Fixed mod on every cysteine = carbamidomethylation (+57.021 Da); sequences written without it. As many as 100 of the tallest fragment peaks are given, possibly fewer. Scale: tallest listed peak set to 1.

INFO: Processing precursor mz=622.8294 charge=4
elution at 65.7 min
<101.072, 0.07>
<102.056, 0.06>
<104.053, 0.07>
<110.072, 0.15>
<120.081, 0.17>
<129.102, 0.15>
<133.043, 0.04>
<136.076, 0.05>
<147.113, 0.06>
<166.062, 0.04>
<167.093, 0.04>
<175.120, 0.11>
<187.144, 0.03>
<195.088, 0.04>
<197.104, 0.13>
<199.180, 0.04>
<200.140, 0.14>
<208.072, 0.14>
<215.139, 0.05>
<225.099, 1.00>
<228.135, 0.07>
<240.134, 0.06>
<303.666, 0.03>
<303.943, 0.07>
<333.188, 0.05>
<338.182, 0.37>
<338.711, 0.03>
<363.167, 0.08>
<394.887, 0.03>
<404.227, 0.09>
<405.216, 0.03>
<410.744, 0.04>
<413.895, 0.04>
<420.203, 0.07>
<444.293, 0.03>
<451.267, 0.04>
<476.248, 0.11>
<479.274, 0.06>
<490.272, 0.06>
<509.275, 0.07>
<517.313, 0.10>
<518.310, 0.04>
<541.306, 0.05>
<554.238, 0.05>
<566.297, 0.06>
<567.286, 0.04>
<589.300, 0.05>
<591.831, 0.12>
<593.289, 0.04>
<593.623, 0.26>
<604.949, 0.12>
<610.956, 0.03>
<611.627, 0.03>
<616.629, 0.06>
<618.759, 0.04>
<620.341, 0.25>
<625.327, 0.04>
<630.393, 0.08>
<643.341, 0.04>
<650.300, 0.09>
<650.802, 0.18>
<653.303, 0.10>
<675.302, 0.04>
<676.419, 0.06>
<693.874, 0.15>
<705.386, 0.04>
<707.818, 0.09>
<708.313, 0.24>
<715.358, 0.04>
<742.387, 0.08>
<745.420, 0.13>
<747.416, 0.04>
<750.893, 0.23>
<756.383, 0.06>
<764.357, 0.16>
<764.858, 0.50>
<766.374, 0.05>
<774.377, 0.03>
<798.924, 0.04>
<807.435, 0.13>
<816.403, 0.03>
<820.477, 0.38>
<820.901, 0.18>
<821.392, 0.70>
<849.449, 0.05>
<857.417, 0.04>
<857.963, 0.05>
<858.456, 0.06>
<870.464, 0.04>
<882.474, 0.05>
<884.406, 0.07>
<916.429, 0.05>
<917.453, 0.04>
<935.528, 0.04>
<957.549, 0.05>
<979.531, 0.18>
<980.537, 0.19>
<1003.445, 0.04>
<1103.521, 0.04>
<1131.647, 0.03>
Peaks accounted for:
  175.120 y1
  444.293 y4
  820.477 y8
  410.744 y8²⁺
  957.549 y9
  479.274 y9²⁺
  591.831 y11²⁺
  394.887 y11³⁺
  620.341 y12²⁺
  413.895 y12³⁺
  693.874 y13²⁺
  750.893 y14²⁺
  807.435 y15²⁺
  857.963 y16²⁺
  643.341 b6
  774.377 b7
  625.327 b11²⁺
  766.374 b14²⁺
  589.300 b16³⁺
  742.387 y14-NH3²⁺
  798.924 y15-NH3²⁺
  849.449 y16-NH3²⁺
  240.134 b2-H2O
  756.383 b7-H2O
  857.417 b8-H2O
  102.056 a1
  476.248 int TLNF
  101.072 imm. Q
  104.053 imm. M
  110.072 imm. H
  120.081 imm. F
Plausible peptides: {"EKAVTNMTLNFGPQHPAAHGVLR": "99%"}
PTMs: none
Theoretical neutral mass: 2487.2805 Da
Precursor mass error: +3.2 ppm
Intensity explained: 28%
Cleavages seen: 12 of 22
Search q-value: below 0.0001
Protein match: NADH dehydrogenase [ubiquinone] iron-sulfur protein 2, mitochondrial (Ndufs2, Q91WD5)
Residues: 74-96
Precursor neutral mass: 2487.288 Da
Residues the ladder does not order: E1-N6, P13-Q14, A17-H19, G20-L22
Further peaks fit a co-eluting peptide: SHLLDCCPHDILAGTR, charge 3, m/z 622.30; its peaks: b2 225.099, y3 333.188, b3 338.182, y4 404.227, b4 451.267, y5 517.313, b5 566.297, y6 630.393, y7 745.420, y9 979.531

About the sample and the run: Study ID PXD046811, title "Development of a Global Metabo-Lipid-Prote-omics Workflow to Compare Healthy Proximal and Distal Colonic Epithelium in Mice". The sample was prepared from Mus musculus. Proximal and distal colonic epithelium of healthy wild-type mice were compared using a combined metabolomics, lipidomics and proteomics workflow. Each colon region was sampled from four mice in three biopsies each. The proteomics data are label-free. The sample: genotype: wild type; health: healthy. Digest: trypsin. MS instrument: Q Exactive HF-X | fragmentation: HCD.